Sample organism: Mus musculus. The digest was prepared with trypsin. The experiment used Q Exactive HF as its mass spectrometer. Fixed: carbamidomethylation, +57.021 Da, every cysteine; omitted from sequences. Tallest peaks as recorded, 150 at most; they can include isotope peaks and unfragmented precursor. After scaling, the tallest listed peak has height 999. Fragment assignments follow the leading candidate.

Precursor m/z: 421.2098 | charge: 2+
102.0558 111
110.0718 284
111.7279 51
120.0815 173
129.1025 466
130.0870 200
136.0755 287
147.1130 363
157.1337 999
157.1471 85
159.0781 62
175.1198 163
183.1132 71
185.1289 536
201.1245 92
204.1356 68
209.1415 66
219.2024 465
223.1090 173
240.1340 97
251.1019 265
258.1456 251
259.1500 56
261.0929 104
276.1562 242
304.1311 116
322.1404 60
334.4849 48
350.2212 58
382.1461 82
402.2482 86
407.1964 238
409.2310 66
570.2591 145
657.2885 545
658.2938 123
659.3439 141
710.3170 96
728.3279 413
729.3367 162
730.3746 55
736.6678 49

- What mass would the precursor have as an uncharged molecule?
  Taking the proton mass 1.00728 off the m/z and then multiplying by 2 gives 840.405 Da.

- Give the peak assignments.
  imm. E: 102.0558
y1-H2O: 129.1025
y1-NH3: 130.0870
imm. Y: 136.0755
y1: 147.1130
a2: 157.1337
int. AS: 159.0781
b2: 185.1289
int. SY-CO: 223.1090
int. SY: 251.1019
y2-H2O: 258.1456
y2-H2O M+1: 259.1500
int. ME: 261.0929
y2: 276.1562
int. ASY-H2O: 304.1311
int. ASY: 322.1404
int. SYM: 382.1461
y3: 407.1964
y4: 570.2591
y5: 657.2885
y5 M+1: 658.2938
y6-H2O: 710.3170
y6: 728.3279
y6 M+1: 729.3367

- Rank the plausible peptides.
    LASYMEK (confidence 0.99)

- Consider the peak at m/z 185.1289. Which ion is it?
  The ion b2 accounts for m/z 185.1289: the first 2 residues (LA), charge 1+.

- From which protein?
  Keratin, type I cytoskeletal 9 (Krt9, Q6RHW0), residues 142 to 148 (other genes whose proteins hold it: 4).

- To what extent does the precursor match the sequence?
  Calc. m/z 421.2098, error -0.1 ppm.

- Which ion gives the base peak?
  The annotation at m/z 157.1337 is a2, which stands for the first 2 residues (LA), charge 1+, minus CO.